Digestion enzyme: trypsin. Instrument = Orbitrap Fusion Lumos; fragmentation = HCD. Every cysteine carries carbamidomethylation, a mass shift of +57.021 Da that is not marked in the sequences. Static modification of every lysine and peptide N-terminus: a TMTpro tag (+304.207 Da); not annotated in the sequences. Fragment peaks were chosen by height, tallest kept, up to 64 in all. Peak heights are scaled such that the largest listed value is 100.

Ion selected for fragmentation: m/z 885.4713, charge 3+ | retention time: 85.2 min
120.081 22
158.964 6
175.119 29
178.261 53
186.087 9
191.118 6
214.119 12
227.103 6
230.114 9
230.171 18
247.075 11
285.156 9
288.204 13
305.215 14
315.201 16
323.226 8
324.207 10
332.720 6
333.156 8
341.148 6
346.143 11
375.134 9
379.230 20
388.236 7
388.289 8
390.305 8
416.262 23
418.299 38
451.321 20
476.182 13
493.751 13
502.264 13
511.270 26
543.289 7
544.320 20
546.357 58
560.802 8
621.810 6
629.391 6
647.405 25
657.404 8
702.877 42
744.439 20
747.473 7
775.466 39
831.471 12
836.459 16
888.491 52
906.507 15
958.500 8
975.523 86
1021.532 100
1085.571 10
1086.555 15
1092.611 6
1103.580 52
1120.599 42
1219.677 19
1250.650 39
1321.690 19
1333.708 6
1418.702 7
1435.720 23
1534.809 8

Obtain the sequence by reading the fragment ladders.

A precursor at m/z 885.4713 with charge 3+ means a neutral mass of 2653.392 Da.

y-ion ladder, read starting at the C-terminus, from H2O plus a proton (19.018):
y1 175.119: +156.101 = R
y2 288.204: +113.085 = L/I
y? 416.262: +128.058 = a mass that would fit Q, or A + G
y? 544.320: +128.058 = Q
y? 657.404: +113.084 = L/I
y? 744.439: +87.035 = S
y? 831.471: +87.032 = S
y? 888.491: +57.020 = G
y? 975.523: +87.032 = S
y? 1103.580: +128.057 = Q
y? 1250.650: +147.070 = F
y? 1321.690: +71.040 = A
y? 1435.720: +114.030 = N
Last y -> MH+ (whole peptide): 1218.68 = residues left unassigned

Beginning at a proton (1.007), read the b ions from the N-terminus:
b1 418.299: +417.292 = L/I with the terminal +304.21
b2 546.357: +128.058 = Q
b3 647.405: +101.048 = T
b4 775.466: +128.061 = Q
b5 906.507: +131.041 = M
b6 1021.532: +115.025 = D
b7 1120.599: +99.067 = V
b8 1219.677: +99.078 = V
b9 1333.708: +114.031 = N

Sequence with mass gaps: LQTQMDVVNAFQSGSSLQ{128.058}LR. Leu and Ile weigh the same, so both are written L.

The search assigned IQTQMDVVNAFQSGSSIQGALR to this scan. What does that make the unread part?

128.058 = GA (calculated 128.059)
Peptide mass: 2653.382 Da (calculated).

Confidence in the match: 99%
Peak identities: 1021.532 is b6; 975.523 is y10; 546.357 is b2; 1103.580 is y11; 888.491 is y9; 1120.599 is b7; 775.466 is b4; 1250.650 is y12; 418.299 is b1; 175.119 is y1; 647.405 is b3; 416.262 is y4; 1435.720 is y14; 120.081 is immonium F; 544.320 is y5; 744.439 is y7; 1219.677 is b8; 1321.690 is y13; 1086.555 is y11-NH3; 906.507 is b5; 305.215 is cleaved tag; 476.182 is int. TQMD; 288.204 is y2; 831.471 is y8; 214.119 is int. VN; 247.075 is int. MD; 346.143 is int. MDV; 1085.571 is y11-H2O; 186.087 is int. NA; 285.156 is int. VNA; 375.134 is int. QMD; 230.114 is int. QT; 1534.809 is y15; 657.404 is y6; 958.500 is y10-NH3; 390.305 is a1; 333.156 is int. NAF; 1418.702 is y14-NH3; 747.473 is a4; 543.289 is y11-H2O++; 1333.708 is b9; 1092.611 is a7; 629.391 is b3-H2O